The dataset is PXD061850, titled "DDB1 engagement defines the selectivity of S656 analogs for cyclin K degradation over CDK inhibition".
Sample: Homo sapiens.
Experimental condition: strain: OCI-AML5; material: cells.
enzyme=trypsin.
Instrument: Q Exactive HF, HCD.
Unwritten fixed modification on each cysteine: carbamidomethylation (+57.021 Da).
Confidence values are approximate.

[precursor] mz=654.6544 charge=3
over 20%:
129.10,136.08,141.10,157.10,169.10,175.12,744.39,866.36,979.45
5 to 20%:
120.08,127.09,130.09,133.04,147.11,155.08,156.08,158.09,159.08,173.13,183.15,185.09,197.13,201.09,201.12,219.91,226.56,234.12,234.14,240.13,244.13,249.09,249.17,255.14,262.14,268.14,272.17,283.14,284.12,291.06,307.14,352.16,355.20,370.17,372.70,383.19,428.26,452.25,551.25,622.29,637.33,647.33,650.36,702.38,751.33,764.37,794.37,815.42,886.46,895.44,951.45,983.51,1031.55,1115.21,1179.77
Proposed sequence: [-17.0265]-QRPADAEDLPAAPGQSIDK (confidence 0.99)
PTMs: cyclisation to pyroglutamate on the N-terminus
Calculated monoisotopic mass: 1960.9490 Da
Precursor mass error: -3.9 ppm
Matched intensity: 45%
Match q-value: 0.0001
Source protein: eEF1A lysine and N-terminal methyltransferase (METTL13, Q8N6R0)
Position in protein: 448-466
Stretches of unproven order: Q1-R2, P3-D5, G14-S16
Fragment matches: 147.11 is y1 | 262.14 is y2 | 647.33 is y6 | 744.39 is y7 | 372.70 is y7²⁺ | 815.42 is y8 | 886.46 is y9 | 983.51 is y10 | 268.14 is b2 | 551.25 is b5 | 622.29 is b6 | 751.33 is b7 | 866.36 is b8 | 979.45 is b9 | 794.37 is b16²⁺ | 129.10 is y1-H2O | 130.09 is y1-NH3 | 244.13 is y2-H2O | 951.45 is a9 | 240.13 is int. PAA | 283.14 is int. PGQ | 284.12 is int. PAD | 370.17 is int. PGQS